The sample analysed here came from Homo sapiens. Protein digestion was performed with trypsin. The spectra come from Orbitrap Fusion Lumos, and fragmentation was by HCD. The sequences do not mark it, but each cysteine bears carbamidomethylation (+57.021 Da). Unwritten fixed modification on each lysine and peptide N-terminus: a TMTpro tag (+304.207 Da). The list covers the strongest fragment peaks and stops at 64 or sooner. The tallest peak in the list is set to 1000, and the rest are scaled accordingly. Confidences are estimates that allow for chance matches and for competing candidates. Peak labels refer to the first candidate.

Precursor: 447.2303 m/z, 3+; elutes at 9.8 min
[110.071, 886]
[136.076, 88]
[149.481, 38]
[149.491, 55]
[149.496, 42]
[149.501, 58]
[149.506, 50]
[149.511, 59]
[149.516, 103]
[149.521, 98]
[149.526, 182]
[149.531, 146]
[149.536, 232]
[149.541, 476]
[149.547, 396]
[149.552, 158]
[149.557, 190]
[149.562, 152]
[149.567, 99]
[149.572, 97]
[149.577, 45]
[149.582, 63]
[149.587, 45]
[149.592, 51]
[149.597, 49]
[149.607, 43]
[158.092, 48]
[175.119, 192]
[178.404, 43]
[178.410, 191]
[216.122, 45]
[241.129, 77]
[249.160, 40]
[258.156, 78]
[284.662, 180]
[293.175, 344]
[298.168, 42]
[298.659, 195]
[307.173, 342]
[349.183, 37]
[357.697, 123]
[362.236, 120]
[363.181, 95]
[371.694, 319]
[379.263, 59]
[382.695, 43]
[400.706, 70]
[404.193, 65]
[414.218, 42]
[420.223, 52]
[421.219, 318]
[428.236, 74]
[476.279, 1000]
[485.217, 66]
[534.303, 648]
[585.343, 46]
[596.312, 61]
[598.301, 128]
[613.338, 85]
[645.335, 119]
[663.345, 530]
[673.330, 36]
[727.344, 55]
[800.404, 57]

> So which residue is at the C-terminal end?
R, that is, arginine.

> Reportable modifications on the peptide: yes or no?
Yes, this peptide carries oxidation on M7.

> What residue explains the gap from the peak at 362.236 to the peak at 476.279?
gap=114.043; residue=asparagine (N); residue mass=114.043

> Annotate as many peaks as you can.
{"175.119": "y1 +R", "485.217": "y3 +YM(+15.99)", "598.301": "y4 +L", "727.344": "y5 +E", "362.236": "b1 +G", "476.279": "b2 +N", "613.338": "b3 +H", "307.173": "b3^2+", "371.694": "b4^2+ +E", "428.236": "b5^2+ +L", "158.092": "y1-NH3", "258.156": "y2-CH4SO", "421.219": "y3-CH4SO", "534.303": "y4-CH4SO", "663.345": "y5-CH4SO", "800.404": "y6-CH4SO", "596.312": "b3-NH3", "298.168": "b3-H2O^2+", "298.659": "b3-NH3^2+", "363.181": "b4-NH3^2+", "585.343": "a3", "110.071": "imm(H)", "136.076": "imm(Y)"}

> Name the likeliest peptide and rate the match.
GNHELYM(+15.99)R
Reliability: 99%

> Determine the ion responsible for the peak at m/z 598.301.
The identity of the m/z 598.301 peak is y4: the last 4 residues (LYMR), charge 1+.

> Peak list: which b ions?
b1, b2, b3, b4 and b5.

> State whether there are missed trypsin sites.
It has none.

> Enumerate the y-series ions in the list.
y1, y3, y4 and y5.